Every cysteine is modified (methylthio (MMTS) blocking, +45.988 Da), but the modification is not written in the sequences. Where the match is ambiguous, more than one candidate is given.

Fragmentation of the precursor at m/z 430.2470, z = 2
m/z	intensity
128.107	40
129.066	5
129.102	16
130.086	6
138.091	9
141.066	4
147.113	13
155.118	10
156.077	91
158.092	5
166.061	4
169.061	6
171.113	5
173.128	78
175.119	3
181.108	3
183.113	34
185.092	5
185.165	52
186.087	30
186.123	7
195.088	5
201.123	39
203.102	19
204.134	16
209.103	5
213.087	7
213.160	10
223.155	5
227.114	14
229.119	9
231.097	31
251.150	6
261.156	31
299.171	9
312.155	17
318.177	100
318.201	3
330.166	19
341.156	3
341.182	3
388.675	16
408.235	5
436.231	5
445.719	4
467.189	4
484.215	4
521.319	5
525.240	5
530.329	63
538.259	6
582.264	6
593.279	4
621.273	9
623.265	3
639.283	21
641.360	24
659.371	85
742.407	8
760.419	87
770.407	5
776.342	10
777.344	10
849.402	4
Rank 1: VTEVLGGGK (secure)
Modifications: none | Molecular formula: C37H66N10O13 | Cleavages seen: 7 of 8 | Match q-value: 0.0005 | Protein: Ribonuclease (AXG93_1027s1120, A0A176W327) | Residues: 747-755 | Organism: Marchantia polymorpha | Stretches of unproven order: V4-L5
Identified fragments:
ion	m/z
y1	147.113
y2	204.134
y3	261.156
y4	318.177
y6	530.329
y7	659.371
y8	760.419
b2	201.123
b3	330.166
y1-18	129.102
y1-17	130.086
y2-18	186.123
y7-18	641.360
y8-18	742.407
b2-18	183.113
b3-18	312.155
a2	173.128
LG internal	171.113
VL-28 internal	185.165
TE-28 internal	203.102
TE-18 internal	213.087
VL internal	213.160
EV internal	229.119
TE internal	231.097

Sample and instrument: The sample was prepared from Marchantia polymorpha. Digested with trypsin. Instrument and fragmentation method: Orbitrap Exploris 480, HCD.